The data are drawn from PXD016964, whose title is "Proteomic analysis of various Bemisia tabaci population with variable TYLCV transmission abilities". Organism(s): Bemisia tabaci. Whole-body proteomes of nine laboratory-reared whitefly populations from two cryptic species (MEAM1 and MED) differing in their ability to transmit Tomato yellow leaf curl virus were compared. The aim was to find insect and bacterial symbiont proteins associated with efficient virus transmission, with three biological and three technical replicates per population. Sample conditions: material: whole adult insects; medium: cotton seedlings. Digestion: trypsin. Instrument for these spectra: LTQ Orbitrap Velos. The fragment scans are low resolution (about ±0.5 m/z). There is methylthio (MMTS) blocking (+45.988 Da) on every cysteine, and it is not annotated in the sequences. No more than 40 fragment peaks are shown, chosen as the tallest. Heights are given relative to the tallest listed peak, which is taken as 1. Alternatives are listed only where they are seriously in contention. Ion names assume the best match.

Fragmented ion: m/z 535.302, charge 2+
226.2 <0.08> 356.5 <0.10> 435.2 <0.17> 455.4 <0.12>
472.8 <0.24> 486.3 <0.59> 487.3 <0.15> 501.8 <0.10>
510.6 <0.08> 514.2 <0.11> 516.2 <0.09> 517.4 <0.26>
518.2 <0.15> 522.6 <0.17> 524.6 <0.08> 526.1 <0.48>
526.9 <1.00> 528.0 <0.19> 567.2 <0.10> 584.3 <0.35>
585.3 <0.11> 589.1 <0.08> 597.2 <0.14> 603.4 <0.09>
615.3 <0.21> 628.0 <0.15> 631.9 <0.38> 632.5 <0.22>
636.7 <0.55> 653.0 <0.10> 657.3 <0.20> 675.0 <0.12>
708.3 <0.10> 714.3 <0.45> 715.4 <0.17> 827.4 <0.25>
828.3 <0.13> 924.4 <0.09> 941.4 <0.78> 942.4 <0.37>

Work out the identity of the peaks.
455.4 b4, 486.3 y4, 487.3 y4 M+1, 526.1 p-H2O++, 567.2 b5-NH3, 584.3 b5, 585.3 b5 M+1, 597.2 y5-H2O, 615.3 y5, 714.3 y6, 715.4 y6 M+1, 827.4 y7, 828.3 y7 M+1, 941.4 y8, 942.4 y8 M+1

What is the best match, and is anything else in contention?
KNIVEPNQK
Confidence: 99%

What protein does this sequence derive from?
NADH dehydrogenase [ubiquinone] 1 beta subcomplex subunit 10 (BEMITA_LOCUS7303, A0A9P0ABR3), residues 31 to 39.

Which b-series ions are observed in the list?
b4 and b5.